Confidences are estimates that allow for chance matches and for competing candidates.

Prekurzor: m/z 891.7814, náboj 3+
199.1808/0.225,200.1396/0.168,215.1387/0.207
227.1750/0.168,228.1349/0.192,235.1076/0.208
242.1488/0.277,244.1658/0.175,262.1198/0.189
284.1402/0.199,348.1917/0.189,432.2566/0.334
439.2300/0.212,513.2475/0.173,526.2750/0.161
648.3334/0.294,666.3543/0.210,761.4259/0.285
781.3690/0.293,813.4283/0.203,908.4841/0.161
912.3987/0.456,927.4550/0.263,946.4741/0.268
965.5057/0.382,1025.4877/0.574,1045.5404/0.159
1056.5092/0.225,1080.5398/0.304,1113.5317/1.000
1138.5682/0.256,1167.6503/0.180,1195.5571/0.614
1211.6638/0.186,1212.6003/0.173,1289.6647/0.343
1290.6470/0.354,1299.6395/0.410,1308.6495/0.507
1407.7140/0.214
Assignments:
| m/z | ion |
|---|---|
| 1195.5571 | y11 |
| 1025.4877 | b9 |
| 1308.6495 | y12 |
| 912.3987 | b8 |
| 965.5057 | y9 |
| 1290.6470 | y12-H2O |
| 432.2566 | y4 |
| 1080.5398 | y10 |
| 648.3334 | y6 |
| 781.3690 | b7 |
| 761.4259 | y7 |
| 242.1488 | internal-LQ |
| 1138.5682 | b10 |
| 199.1808 | internal-LL-CO |
| 1407.7140 | y13 |
| 215.1387 | internal-LT |
| 228.1349 | internal-QV |
| 1212.6003 | b22-H2O++ |
| 513.2475 | b9++ |
| 200.1396 | internal-QV-CO |
| 227.1750 | internal-LL |
| 908.4841 | y8 |
Proposed peptides:
1) AHPDVFNMLLQVLDDGFLTDSLGR | 99%
Formula: C119H185N31O37S | Error: -1.7 ppm | Share of listed intensity explained: 58% | Backbone bonds with an ion: 13 of 23 | Precursor neutral mass: 2672.322 Da
Further peaks fit a co-eluting peptide: FNSEWDVTPWLSVGENFQVTYR, 3+, precursor 892.09. Ions: b2 262.1198, y3 439.2300, y5 666.3543, y6 813.4283, y8 1056.5092, y9 1113.5317, y11 1299.6395

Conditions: The material is from Maribacter sp. MAR_2009_72. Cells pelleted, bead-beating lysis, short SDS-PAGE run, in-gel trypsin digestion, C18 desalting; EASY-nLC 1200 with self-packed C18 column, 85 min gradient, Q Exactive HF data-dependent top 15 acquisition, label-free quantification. Conditions of this sample: strain: MAR_2009_72 (DSM 29384); material: cells; medium: HaHa_100V with 0.3 g/L casamino acids; treatment: galactose; dose: 2 g/L; time: harvest at OD600 0.25. Enzyme used for proteolysis: trypsin. Which instrument and fragmentation? Q Exactive HF and HCD.